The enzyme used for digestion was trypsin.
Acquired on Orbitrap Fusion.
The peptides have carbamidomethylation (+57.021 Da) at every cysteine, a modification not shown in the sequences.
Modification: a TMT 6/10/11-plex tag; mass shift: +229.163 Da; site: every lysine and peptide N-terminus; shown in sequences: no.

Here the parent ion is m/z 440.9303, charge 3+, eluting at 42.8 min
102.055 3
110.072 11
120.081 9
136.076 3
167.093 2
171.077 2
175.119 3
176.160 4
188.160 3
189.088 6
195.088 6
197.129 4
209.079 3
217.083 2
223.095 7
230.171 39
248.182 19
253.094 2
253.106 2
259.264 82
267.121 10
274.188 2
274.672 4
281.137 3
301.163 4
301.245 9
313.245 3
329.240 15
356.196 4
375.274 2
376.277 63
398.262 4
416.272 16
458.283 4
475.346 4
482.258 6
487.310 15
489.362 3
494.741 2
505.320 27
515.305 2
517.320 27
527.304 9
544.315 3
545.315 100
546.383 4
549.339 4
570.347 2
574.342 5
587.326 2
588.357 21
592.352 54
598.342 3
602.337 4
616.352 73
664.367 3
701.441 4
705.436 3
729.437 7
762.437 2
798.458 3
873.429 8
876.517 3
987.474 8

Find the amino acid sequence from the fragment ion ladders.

The 3+ precursor ion, m/z 440.9303, has neutral mass 1319.769 Da.

From the C-terminus, the y series, with water plus one proton (19.018) as its origin:
y1 376.277: +357.259 = K(+229.16)
y2 505.320: +129.043 = E
y3 592.352: +87.032 = S
y4 705.436: +113.084 = L/I
Beyond the last y ion, up to the whole peptide (MH+): 615.34 = an open gap

The b series goes from the N-terminus, and its starting value is a proton (1.007):
b1 329.240: +328.233 = V with the terminal +229.16
b2 416.272: +87.032 = S
b3 545.315: +129.043 = E
b4 616.352: +71.037 = A
b5 729.437: +113.085 = L/I
From the final b ion to the whole peptide (MH+ minus water): 573.33 = an open gap

The peptide matched here is VSEALSEK; its mass is calculated as 1319.770 Da. The mass differences alone cannot distinguish L from I.

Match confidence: secure
Peak annotations:
Imm-E: 102.055
internal SE-CO: 189.088
internal SE: 217.083
cleaved tag: 230.171
a(1): 301.245
b(1): 329.240
y(1): 376.277
b(2)-H2O: 398.262
b(2): 416.272
y(2)-H2O: 487.310
y(2): 505.320
a(3): 517.320
b(3)-H2O: 527.304
b(3): 545.315
y(3)-H2O: 574.342
a(4): 588.357
y(3): 592.352
b(4)-H2O: 598.342
b(4): 616.352
a(5): 701.441
y(4): 705.436
b(5): 729.437
b(6)-H2O: 798.458